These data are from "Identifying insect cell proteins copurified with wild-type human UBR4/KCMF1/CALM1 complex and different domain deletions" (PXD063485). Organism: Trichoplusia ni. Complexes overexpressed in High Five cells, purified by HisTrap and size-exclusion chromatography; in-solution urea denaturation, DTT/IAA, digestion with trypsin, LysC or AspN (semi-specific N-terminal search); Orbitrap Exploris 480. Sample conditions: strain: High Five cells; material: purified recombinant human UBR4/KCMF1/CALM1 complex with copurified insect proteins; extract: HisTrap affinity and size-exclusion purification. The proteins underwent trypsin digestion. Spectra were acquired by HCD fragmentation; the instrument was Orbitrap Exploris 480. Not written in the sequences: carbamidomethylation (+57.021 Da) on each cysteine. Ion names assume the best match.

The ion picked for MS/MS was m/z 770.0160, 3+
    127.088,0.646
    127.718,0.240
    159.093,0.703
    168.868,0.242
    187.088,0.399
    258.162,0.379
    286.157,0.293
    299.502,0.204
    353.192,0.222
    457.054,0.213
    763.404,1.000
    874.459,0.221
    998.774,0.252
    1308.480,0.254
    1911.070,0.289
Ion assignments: 763.404 y6 | 286.157 b2 +VW | 258.162 a2 | 159.093 imm. W
Peptide matches:
1. VWWVDGHTSMCWPQDLYK [60%]
Neutral mass: 2307.026 Da